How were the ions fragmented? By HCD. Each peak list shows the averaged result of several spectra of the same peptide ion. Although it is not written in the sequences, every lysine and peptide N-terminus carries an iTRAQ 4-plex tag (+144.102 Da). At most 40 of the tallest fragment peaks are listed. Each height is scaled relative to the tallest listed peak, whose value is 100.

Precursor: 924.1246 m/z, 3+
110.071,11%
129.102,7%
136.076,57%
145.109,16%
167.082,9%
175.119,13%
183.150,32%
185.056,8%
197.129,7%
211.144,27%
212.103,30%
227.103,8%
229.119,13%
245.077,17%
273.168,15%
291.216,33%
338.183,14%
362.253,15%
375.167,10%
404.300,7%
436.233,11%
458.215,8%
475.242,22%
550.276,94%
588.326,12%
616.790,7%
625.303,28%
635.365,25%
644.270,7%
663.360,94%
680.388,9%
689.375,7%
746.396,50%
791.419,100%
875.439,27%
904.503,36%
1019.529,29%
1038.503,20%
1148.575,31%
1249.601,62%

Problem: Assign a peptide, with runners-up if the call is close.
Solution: QYNIQIDEPLYPNYEGTIHYR (confident)

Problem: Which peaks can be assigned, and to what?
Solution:
ion	m/z
y1	175.119
y2	338.183
y3	475.242
y4	588.326
y5	689.375
y6	746.396
y7	875.439
y8	1038.503
y10	1249.601
y10^2	625.303
b1	273.168
b2	436.233
b3	550.276
b4	663.360
b5	791.419
b6	904.503
b7	1019.529
b8	1148.575
y3-NH3	458.215
y10-NH3^2	616.790
a4	635.365
internal-PL-CO	183.150
internal-PL	211.144
internal-PN	212.103
internal-EP	227.103
internal-ID	229.119
internal-DE	245.077
internal-YPN	375.167
immonium H	110.071
immonium Y	136.076
intact tag	145.109

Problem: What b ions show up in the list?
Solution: b1, b2, b3, b4, b5, b6, b7 and b8.

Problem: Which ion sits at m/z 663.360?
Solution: You are looking at b4 at m/z 663.360, which corresponds to the first 4 residues (QYNI), charge 1+.